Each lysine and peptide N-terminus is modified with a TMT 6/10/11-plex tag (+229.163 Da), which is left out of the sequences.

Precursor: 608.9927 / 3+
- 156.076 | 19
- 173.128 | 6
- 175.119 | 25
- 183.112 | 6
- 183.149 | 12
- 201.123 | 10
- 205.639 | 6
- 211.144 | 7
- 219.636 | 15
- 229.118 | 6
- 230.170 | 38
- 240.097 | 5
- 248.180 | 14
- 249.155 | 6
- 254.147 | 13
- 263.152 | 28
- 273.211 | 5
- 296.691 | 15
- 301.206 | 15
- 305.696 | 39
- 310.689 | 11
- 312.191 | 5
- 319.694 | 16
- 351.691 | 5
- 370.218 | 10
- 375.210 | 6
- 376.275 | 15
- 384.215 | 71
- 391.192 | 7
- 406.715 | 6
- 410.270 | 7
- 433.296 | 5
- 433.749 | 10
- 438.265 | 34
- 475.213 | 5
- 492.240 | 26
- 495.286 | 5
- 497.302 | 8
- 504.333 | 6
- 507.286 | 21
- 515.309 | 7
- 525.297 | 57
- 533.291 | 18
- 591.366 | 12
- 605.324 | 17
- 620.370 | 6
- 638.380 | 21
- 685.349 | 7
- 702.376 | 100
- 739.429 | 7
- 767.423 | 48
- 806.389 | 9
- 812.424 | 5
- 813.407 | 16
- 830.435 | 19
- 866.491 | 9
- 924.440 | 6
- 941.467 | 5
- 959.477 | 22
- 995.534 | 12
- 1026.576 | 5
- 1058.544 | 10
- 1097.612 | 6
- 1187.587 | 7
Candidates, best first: {"AHSIEVEQPLTSER": 0.99}
Modifications: only the fixed ones
Theoretical neutral mass: 1823.9580 Da
Matched intensity: 79%
Cleavages seen: 12 of 13
Source protein: MIP04191p (Dmel\CG6294, Q9VXV2)
Position in protein: 11-24
Taxon: Drosophila melanogaster
Stretches of unproven order: S12-E13
Fragment matches:
- 156.076 | 19 [n/a]
- 173.128 | 6 [SI-CO internal]
- 175.119 | 25 [y1]
- 183.112 | 6 [SI-H2O internal]
- 183.149 | 12 [PL-CO internal]
- 201.123 | 10 [SI internal]
- 205.639 | 6 [n/a]
- 211.144 | 7 [PL internal]
- 219.636 | 15 [b2^2+]
- 229.118 | 6 [EV internal]
- 230.170 | 38 [whole tag]
- 240.097 | 5 [n/a]
- 248.180 | 14 [n/a]
- 249.155 | 6 [n/a]
- 254.147 | 13 [b3-H2O^2+]
- 263.152 | 28 [b3^2+]
- 273.211 | 5 [a1]
- 296.691 | 15 [n/a]
- 301.206 | 15 [b1]
- 305.696 | 39 [n/a]
- 310.689 | 11 [b4-H2O^2+]
- 312.191 | 5 [PLT internal]
- 319.694 | 16 [b4^2+]
- 351.691 | 5 [y6^2+]
- 370.218 | 10 [n/a]
- 375.210 | 6 [b5-H2O^2+]
- 376.275 | 15 [n/a]
- 384.215 | 71 [b5^2+]
- 391.192 | 7 [y3]
- 406.715 | 6 [y7-H2O^2+]
- 410.270 | 7 [a2]
- 433.296 | 5 [n/a]
- 433.749 | 10 [b6^2+]
- 438.265 | 34 [b2]
- 475.213 | 5 [y4-NH3]
- 492.240 | 26 [y4]
- 495.286 | 5 [n/a]
- 497.302 | 8 [a3]
- 504.333 | 6 [n/a]
- 507.286 | 21 [b3-H2O]
- 515.309 | 7 [n/a]
- 525.297 | 57 [b3]
- 533.291 | 18 [n/a]
- 591.366 | 12 [n/a]
- 605.324 | 17 [y5]
- 620.370 | 6 [b4-H2O]
- 638.380 | 21 [b4]
- 685.349 | 7 [y6-NH3]
- 702.376 | 100 [y6]
- 739.429 | 7 [a5]
- 767.423 | 48 [b5]
- 806.389 | 9 [n/a]
- 812.424 | 5 [y7-H2O]
- 813.407 | 16 [y7-NH3]
- 830.435 | 19 [y7]
- 866.491 | 9 [b6]
- 924.440 | 6 [n/a]
- 941.467 | 5 [y8-H2O]
- 959.477 | 22 [y8]
- 995.534 | 12 [b7]
- 1026.576 | 5 [n/a]
- 1058.544 | 10 [y9]
- 1097.612 | 6 [n/a]
- 1187.587 | 7 [y10]

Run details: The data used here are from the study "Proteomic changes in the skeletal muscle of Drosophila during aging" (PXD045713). Sample: Drosophila melanogaster. Recorded for this sample: run type: fraction series; strain: w1118; material: thorax (skeletal muscle), male; mixed conditions: age 1 week and 8 weeks; fraction: 3. The protease used was trypsin. Instrument used: Orbitrap Fusion. Fragmentation used: HCD.